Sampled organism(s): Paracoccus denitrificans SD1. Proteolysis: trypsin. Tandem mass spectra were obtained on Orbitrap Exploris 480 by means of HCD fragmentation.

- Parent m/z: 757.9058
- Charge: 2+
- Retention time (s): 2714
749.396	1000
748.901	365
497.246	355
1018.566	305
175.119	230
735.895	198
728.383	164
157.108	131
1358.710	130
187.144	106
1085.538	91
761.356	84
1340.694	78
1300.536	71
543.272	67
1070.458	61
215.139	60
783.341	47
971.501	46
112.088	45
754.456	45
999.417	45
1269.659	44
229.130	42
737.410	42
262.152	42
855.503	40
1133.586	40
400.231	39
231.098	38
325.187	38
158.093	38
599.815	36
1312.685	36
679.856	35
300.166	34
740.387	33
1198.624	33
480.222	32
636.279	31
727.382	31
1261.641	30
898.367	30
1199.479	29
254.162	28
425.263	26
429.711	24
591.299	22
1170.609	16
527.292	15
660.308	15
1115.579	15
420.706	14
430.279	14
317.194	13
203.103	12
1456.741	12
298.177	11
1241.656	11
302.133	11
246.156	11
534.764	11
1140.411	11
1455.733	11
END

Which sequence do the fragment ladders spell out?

The precursor at m/z 757.9058, charge 2+, has a neutral mass of 1513.797 Da.

y series, reading in from the C-terminus, initial value water plus a proton (19.018):
y1 175.119: +156.101 = R
y2 246.156: +71.037 = A
y3 317.194: +71.038 = A
y4 430.279: +113.085 = L/I
y ion 754.456: +324.177 = an unassigned stretch
y ion 855.503: +101.047 = T
y ion 1018.566: +163.063 = Y
y ion 1133.586: +115.020 = D
y ion 1261.641: +128.055 = Q
y ion 1358.710: +97.069 = P
Difference between MH+ and the last y ion: 156.09 = R

Reading the b ions from the N-terminus, with a proton (1.007) as the start:
b2 254.162: +253.155 = maybe P + R; order not shown
b4 497.246: +243.084 = maybe D + Q, or E + N, or G + W; order not shown
b5 660.308: +163.062 = Y
b6 761.356: +101.048 = T
b8 971.501: +210.145 = maybe L/I + P; order not shown
b9 1085.538: +114.037 = N
b10 1198.624: +113.086 = L/I
b11 1269.659: +71.035 = A
b12 1340.694: +71.035 = A
Last b ion to whole peptide (MH+, less water): 156.10 = R

The steps fix RPQDYT<210.145>NLAAR, where a mass stands for residues that they leave open. I and L are not distinguished.

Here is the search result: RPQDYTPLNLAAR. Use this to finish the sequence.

210.145: PL, 210.137 by calculation
Whole peptide: calculated 1513.800 Da, measured 1513.797.

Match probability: 99%
Assigned peaks: 749.396 precursor-NH3 2+, 748.901 precursor-H2O 2+, 497.246 b4, 1018.566 y9, 175.119 y1, 157.108 y1-H2O, 1358.710 y12, 1085.538 b9, 761.356 b6, 1340.694 b12, 543.272 b9 2+, 971.501 b8, 112.088 R-NH3 immonium, 754.456 y7, 1269.659 b11, 229.130 y2-NH3, 855.503 y8, 1133.586 y10, 325.187 internal-PLN, 158.093 y1-NH3, 599.815 b10 2+, 679.856 y12 2+, 300.166 y3-NH3, 1198.624 b10, 480.222 b4-NH3, 1261.641 y11, 254.162 b2, 429.711 b7 2+, 591.299 b10-NH3 2+, 527.292 y5-NH3, 660.308 b5, 1115.579 y10-H2O, 420.706 b7-H2O 2+, 430.279 y4, 317.194 y3, 1241.656 a11, 246.156 y2, 534.764 b9-NH3 2+